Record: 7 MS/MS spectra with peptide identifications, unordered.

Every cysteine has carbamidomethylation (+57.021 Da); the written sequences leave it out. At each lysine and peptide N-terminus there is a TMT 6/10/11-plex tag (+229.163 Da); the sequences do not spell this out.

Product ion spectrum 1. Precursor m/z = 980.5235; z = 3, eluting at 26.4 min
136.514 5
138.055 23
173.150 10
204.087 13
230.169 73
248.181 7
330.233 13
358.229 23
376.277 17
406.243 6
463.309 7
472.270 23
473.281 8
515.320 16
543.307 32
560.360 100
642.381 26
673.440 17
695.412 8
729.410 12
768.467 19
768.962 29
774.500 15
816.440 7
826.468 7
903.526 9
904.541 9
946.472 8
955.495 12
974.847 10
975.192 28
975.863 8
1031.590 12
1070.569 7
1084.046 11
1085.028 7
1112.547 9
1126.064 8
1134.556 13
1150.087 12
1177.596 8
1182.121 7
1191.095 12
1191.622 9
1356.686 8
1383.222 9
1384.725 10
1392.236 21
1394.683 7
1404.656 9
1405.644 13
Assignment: QNAVSSEETNDFKQETLPSK
Certainty: 0.99
Mods: only the fixed ones
Species: Homo sapiens
Marked peaks:
- whole tag, 230.17
- a1, 330.23
- b1, 358.23
- y1, 376.28
- y2, 463.31
- b2, 472.27
- a3, 515.32
- b3, 543.31
- y3, 560.36
- b4, 642.38
- y4, 673.44
- b5, 729.41
- y9 2+, 768.47
- y9 2+ isotope, 768.96
- y5, 774.50
- b6, 816.44
- y6, 903.53
- b13-NH3 2+, 946.47
- prec-NH3 3+, 974.85
- y7, 1031.59
- b11, 1404.66

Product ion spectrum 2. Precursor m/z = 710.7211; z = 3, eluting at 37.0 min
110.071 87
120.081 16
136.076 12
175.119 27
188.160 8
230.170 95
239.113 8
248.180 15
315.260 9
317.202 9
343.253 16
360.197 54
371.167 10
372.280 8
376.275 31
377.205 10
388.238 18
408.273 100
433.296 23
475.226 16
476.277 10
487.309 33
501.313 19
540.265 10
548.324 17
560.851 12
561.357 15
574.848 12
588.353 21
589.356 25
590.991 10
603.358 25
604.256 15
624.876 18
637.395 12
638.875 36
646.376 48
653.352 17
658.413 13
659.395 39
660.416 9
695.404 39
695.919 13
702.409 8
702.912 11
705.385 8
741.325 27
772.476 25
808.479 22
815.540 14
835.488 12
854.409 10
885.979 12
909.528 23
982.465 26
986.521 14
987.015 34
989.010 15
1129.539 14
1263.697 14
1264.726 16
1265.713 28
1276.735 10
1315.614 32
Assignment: LKDWFGALHEDANR
Certainty: 0.99
Mods: only the fixed ones
Species: Homo sapiens
Marked peaks:
- imm(H), 110.07
- imm(F), 120.08
- y1, 175.12
- whole tag, 230.17
- a1, 315.26
- b1, 343.25
- y3, 360.20
- y6 2+, 371.17
- b3 2+, 408.27
- y4, 475.23
- b4 2+, 501.31
- b5 2+, 574.85
- b6 2+, 603.36
- b7 2+, 638.88
- y6, 741.33
- b3, 815.54
- y7, 854.41
- b11 2+, 885.98
- y9, 982.47
- y10, 1129.54
- b7, 1276.74
- y11, 1315.61

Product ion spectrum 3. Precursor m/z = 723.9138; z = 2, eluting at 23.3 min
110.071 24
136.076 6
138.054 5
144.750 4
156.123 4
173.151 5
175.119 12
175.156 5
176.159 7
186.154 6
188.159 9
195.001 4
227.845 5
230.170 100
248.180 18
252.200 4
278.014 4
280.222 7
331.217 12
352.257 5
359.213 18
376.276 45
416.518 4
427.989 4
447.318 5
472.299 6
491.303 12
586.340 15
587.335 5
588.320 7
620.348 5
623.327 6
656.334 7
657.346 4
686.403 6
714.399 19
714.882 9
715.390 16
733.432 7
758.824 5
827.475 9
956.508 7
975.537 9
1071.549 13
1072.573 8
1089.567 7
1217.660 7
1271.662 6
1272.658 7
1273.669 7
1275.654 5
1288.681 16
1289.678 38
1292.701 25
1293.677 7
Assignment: ELNQLEDK
Certainty: 0.99
Mods: only the fixed ones
Species: Homo sapiens
Marked peaks:
- whole tag, 230.17
- a1, 331.22
- b1, 359.21
- y1, 376.28
- b2, 472.30
- y2, 491.30
- b3, 586.34
- y3, 620.35
- a4, 686.40
- b4, 714.40
- y4, 733.43
- b5, 827.48
- y6, 975.54
- b7, 1071.55

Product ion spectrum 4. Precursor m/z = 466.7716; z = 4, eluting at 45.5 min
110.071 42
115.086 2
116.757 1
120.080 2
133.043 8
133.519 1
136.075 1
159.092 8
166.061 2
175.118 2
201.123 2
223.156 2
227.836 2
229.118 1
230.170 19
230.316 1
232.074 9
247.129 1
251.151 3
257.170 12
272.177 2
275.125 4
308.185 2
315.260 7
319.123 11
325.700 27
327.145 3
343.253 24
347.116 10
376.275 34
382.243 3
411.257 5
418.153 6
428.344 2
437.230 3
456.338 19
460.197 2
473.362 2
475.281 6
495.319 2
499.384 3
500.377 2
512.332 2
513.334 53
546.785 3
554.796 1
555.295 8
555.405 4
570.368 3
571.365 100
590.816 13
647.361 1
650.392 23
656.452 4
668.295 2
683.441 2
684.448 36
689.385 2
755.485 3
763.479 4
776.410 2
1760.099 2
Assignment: LLDIACWIHHK
Certainty: 0.99
Mods: only the fixed ones
Species: Homo sapiens
Marked peaks:
- imm(H), 110.07
- imm(C(cam)), 133.04
- imm(W), 159.09
- internal LD-CO, 201.12
- internal IH-CO, 223.16
- internal LD, 229.12
- whole tag, 230.17
- internal AC, 232.07
- internal HH-CO, 247.13
- internal IH, 251.15
- y2 2+, 257.17
- internal HH, 275.13
- a1, 315.26
- internal CW-CO, 319.12
- y3 2+, 325.70
- b1, 343.25
- internal CW, 347.12
- y1, 376.28
- y4 2+, 382.24
- internal ACW, 418.15
- a2, 428.34
- internal WIH, 437.23
- b2, 456.34
- internal CWI, 460.20
- y5 2+, 475.28
- y2-H2O, 495.32
- y2, 513.33
- y6-NH3 2+, 546.79
- y6 2+, 555.30
- b3, 571.37
- y7 2+, 590.82
- y8 2+, 647.36
- y3, 650.39
- a4, 656.45
- b4, 684.45
- b5, 755.49
- y4, 763.48

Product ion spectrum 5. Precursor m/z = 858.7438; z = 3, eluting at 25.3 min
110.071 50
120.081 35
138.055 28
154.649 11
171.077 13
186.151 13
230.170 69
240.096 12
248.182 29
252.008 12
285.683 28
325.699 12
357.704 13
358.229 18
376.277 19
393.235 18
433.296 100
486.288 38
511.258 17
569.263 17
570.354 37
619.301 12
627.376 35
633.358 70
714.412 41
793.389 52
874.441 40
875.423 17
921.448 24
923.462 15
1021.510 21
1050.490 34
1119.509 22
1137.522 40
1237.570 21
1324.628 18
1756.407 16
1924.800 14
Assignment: QQFCQESLSSEFCSGHGK
Certainty: 0.99
Mods: only the fixed ones
Species: Homo sapiens
Marked peaks:
- imm(H), 110.07
- imm(F), 120.08
- whole tag, 230.17
- y3 2+, 285.68
- b1, 358.23
- y1, 376.28
- y2, 433.30
- b2, 486.29
- y7 2+, 511.26
- y3, 570.35
- y9 2+, 619.30
- y4, 627.38
- b3, 633.36
- y5, 714.41
- b4, 793.39
- y6, 874.44
- b5, 921.45
- y7, 1021.51
- b6, 1050.49
- b7-H2O, 1119.51
- b7, 1137.52
- y10, 1324.63

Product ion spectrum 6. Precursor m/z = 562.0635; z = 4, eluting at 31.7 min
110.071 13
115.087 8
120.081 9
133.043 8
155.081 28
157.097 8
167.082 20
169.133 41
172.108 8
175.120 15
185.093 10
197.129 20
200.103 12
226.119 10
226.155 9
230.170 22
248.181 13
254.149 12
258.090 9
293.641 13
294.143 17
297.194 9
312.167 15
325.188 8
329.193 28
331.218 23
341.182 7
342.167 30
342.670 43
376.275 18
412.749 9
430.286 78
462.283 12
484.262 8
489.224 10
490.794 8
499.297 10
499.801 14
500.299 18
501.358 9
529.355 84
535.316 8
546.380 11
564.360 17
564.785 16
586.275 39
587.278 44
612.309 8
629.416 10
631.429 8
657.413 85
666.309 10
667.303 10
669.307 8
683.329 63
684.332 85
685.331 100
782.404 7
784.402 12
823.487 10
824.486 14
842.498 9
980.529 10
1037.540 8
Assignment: TVVQPSVGAAAGPVVPPCPGR
Certainty: 0.99
Mods: only the fixed ones
Species: Homo sapiens
Marked peaks:
- imm(C(cam)), 133.04
- y1, 175.12
- internal GAA, 200.10
- internal AGP, 226.12
- whole tag, 230.17
- internal GPV, 254.15
- y5 2+, 293.64
- y3-NH3, 312.17
- internal VQP, 325.19
- y3, 329.19
- b1, 331.22
- internal PSVG, 341.18
- y6 2+, 342.17
- b2, 430.29
- y4, 489.22
- a3, 501.36
- b3, 529.36
- y5, 586.28
- a4, 629.42
- b4, 657.41
- y6-NH3, 666.31
- y6, 683.33
- y7, 782.40
- b6-H2O, 823.49

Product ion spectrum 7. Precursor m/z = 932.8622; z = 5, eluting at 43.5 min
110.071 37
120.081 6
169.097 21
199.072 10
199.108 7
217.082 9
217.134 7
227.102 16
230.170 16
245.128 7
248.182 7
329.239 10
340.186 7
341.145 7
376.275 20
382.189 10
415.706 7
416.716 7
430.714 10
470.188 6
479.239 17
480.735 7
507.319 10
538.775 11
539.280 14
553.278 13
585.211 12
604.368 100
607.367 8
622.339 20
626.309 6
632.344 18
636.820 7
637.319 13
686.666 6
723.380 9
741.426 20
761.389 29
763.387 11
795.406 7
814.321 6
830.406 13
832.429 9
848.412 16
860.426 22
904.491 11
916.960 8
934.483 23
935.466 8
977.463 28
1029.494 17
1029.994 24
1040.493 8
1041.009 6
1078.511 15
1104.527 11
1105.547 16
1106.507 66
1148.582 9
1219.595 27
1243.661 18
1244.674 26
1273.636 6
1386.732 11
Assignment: VSSEESEEIPPFHPFHPFPALPENEDTQPELYHPMK
Certainty: 0.90
Mods: only the fixed ones
Species: Homo sapiens
Marked peaks:
- imm(H), 110.07
- imm(F), 120.08
- internal PA, 169.10
- internal SE-H2O, 199.07
- internal PE-CO, 199.11
- internal SE, 217.08
- internal PF-CO, 217.13
- internal PE, 227.10
- whole tag, 230.17
- internal PF, 245.13
- b1, 329.24
- internal EIP, 340.19
- internal PEN, 341.15
- y1, 376.28
- internal PFH, 382.19
- internal PENE, 470.19
- internal PPFH, 479.24
- y2, 507.32
- internal PENED, 585.21
- y3, 604.37
- y8 2+, 622.34
- internal PFHPF, 626.31
- b4, 632.34
- y4, 741.43
- b5, 761.39
- b6-H2O, 830.41
- b6, 848.41
- y5, 904.49
- b7, 977.46
- a8, 1078.51
- b8, 1106.51
- b9, 1219.60
- y8, 1243.66
- y8 isotope, 1244.67

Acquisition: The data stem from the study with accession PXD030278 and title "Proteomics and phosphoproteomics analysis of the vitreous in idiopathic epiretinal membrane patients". The sample was prepared from Homo sapiens. Recorded for this sample: material: vitreous humor. Proteolysis: trypsin. Mass spectrometer Orbitrap Exploris 480, fragmentation HCD.